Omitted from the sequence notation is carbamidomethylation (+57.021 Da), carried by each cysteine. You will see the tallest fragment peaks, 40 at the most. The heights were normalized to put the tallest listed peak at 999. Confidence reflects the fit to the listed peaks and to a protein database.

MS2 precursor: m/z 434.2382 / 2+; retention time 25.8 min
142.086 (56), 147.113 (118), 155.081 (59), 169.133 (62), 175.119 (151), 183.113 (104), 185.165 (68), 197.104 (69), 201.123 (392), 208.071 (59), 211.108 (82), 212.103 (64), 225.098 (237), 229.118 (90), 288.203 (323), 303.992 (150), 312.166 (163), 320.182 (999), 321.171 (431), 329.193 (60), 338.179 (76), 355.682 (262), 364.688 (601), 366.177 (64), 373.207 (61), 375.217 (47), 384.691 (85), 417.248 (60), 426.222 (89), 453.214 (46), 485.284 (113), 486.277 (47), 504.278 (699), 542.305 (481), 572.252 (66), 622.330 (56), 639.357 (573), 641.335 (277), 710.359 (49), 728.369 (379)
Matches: {"EVPGGVGPR": "99%"}
Modifications: none
Chemical formula: C37H62N12O12
Backbone bonds with an ion: 5 of 8
Species: Bos taurus
Residues the ladder does not order: E1-V2, G5-V6, G7-P8
Explained peaks: 175.119 is y1+; 329.193 is y3+; 485.284 is y5+; 542.305 is y6+; 639.357 is y7+; 320.182 is y7++; 229.118 is b2+; 312.166 is y3-NH3+; 622.330 is y7-NH3+; 211.108 is b2-H2O+; 201.123 is a2+; 155.081 is PG internal; 212.103 is PGG internal

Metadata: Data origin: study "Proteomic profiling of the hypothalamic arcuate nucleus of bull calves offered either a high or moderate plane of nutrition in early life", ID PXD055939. Species of origin: Bos taurus. Experimental condition: material: hypothalamic arcuate nucleus. Proteins were subjected to digestion with trypsin. Run on Q Exactive HF, fragmented with HCD.